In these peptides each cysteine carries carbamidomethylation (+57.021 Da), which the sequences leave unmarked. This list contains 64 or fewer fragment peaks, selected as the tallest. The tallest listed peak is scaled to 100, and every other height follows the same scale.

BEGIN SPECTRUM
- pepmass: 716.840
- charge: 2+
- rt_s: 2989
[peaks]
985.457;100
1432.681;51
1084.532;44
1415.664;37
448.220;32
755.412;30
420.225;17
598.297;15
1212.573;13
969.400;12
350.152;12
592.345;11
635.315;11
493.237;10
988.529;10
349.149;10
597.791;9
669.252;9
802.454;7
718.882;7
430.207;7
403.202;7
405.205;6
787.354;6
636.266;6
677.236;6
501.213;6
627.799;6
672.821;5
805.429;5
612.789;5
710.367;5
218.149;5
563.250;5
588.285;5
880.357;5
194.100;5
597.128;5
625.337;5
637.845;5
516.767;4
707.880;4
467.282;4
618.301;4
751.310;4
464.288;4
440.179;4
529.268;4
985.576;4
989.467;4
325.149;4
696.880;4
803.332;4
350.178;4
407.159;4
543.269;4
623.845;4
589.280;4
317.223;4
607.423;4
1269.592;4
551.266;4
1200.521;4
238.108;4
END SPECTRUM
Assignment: YGQVN(+0.98)DYGAFVAK
Conf.: 0.99
Calculated monoisotopic mass: 1431.6670 Da; Matched intensity: 61%; Backbone bonds with an ion: 10 of 12; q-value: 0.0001
Annotation:
- 218.149: y2
- 317.223: y3
- 464.288: y4
- 592.345: y6
- 755.412: y7
- 985.457: y9
- 493.237: y9++
- 1084.532: y10
- 1212.573: y11
- 1269.592: y12
- 635.315: y12++
- 349.149: b3
- 448.220: b4
- 563.250: b5
- 969.400: b9
- 597.791: y11-H2O++
- 598.297: y11-NH3++
- 430.207: b4-H2O
- 880.357: b8-H2O
- 420.225: a4
- 1432.681: precursor
- 407.159: int DYGA

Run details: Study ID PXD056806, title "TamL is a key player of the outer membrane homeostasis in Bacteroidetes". Sample origin: Flavobacterium johnsoniae. The sample: medium: CYE medium. Proteins were subjected to digestion with trypsin. Spectrometer: timsTOF Pro.